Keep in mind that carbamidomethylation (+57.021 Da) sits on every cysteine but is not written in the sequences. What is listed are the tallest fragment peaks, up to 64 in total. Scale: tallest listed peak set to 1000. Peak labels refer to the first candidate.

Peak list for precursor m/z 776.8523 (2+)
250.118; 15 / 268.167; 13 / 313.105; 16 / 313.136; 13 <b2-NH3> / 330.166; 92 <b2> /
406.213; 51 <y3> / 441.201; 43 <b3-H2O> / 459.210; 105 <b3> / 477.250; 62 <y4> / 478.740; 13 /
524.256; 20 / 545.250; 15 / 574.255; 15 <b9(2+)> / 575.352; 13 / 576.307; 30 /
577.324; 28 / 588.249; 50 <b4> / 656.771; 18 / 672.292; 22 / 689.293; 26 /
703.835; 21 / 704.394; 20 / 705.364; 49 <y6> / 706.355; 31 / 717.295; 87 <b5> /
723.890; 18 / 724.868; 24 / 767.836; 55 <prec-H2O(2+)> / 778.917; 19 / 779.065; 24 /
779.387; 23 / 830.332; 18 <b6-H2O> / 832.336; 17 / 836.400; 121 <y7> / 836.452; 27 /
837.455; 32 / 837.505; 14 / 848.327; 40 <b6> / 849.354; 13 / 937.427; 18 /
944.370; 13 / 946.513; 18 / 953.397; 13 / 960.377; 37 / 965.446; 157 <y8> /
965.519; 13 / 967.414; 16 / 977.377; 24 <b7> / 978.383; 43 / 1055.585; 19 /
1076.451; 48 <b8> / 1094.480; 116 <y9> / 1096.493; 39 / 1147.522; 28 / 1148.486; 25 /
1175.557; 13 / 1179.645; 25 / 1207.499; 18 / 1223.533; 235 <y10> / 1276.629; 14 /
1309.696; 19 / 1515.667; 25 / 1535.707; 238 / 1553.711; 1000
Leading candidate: DK[hydroxyisobutyryl]EEEMEVAMQK
Chance of being right: 0.90
Mods: hydroxyisobutyrylation on K2
Theoretical neutral mass: 1551.6797 Da
Mass error: +6.7 ppm
Share of listed intensity explained: 39%
Order taken from the database: D1-K2, M10-K12

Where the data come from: Sample species: Mus musculus. Sample conditions: material: kidney. Digestion was done with trypsin. Spectra from timsTOF Pro. Fragment m/z values are singly charged equivalents where a charge could be assigned, and as recorded otherwise.